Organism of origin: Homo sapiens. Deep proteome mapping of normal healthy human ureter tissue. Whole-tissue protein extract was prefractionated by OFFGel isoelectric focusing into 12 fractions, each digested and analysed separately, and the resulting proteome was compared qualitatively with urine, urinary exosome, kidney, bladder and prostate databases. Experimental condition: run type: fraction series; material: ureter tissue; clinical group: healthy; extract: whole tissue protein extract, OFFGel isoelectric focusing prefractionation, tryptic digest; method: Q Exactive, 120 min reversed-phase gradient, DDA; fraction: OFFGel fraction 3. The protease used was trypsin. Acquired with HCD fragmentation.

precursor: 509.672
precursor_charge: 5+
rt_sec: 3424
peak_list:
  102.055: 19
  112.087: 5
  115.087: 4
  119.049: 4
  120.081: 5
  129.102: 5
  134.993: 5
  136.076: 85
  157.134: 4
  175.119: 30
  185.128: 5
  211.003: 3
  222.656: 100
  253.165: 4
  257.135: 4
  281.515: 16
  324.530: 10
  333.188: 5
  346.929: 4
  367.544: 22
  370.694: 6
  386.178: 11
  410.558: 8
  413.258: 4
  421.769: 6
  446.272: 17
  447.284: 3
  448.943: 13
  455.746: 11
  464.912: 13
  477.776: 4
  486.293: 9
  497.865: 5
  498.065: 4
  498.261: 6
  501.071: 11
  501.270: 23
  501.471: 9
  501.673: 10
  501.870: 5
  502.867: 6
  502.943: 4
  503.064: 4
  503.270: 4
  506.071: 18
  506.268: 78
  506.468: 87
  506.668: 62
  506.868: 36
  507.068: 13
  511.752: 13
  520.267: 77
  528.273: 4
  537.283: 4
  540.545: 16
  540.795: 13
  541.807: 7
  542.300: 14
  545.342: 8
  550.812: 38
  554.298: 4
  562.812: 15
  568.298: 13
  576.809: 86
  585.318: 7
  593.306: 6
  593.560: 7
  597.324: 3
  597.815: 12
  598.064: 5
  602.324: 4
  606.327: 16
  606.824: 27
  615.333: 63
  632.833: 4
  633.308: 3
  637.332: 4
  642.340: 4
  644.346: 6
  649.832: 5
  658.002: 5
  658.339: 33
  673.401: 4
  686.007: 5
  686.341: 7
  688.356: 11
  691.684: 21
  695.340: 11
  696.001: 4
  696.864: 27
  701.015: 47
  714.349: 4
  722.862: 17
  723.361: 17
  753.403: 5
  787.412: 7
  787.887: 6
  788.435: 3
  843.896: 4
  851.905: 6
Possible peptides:
  (carb)-GREPTRVAELYEEELRELRR, 0.99
Formula: C107H178N36O36
Bond coverage: 13 of 19
Protein's organism: Homo sapiens
Order not fixed by the main ion series: G1-R2, P4-R6, V7-A8, L15-R16, L18-R19
Peak annotations: 102.055 -> E immonium, 112.087 -> R-NH3 immonium, 136.076 -> Y immonium, 175.119 -> y1, 222.656 -> y3++, 257.135 -> b2, 281.515 -> y6+++, 324.530 -> y7+++, 367.544 -> y8+++, 370.694 -> b6++, 386.178 -> b3, 410.558 -> y9+++, 413.258 -> y6-NH3++, 421.769 -> y6++, 455.746 -> b8++, 464.912 -> y10+++, 477.776 -> y7-NH3++, 486.293 -> y7++, 506.071 -> prec-H2O^5, 506.268 -> prec-NH3^5, 506.468 -> prec-NH3^5 isotope, 506.668 -> prec-NH3^5 2nd isotope, 506.868 -> prec-NH3^5 3rd isotope, 511.752 -> b9-NH3++, 520.267 -> b9++, 541.807 -> y8-H2O++, 542.300 -> y8-NH3++, 550.812 -> y8++, 568.298 -> b10-NH3++, 576.809 -> b10++, 602.324 -> y14+++, 606.327 -> y9-H2O++, 606.824 -> y9-NH3++, 615.333 -> y9++, 649.832 -> b11-NH3++, 658.002 -> b16+++, 658.339 -> b11++, 688.356 -> y10-NH3++, 696.864 -> y10++, 701.015 -> b17+++, 714.349 -> b12-NH3++, 722.862 -> b12++, 723.361 -> b12++ isotope, 753.403 -> y11++, 851.905 -> b14++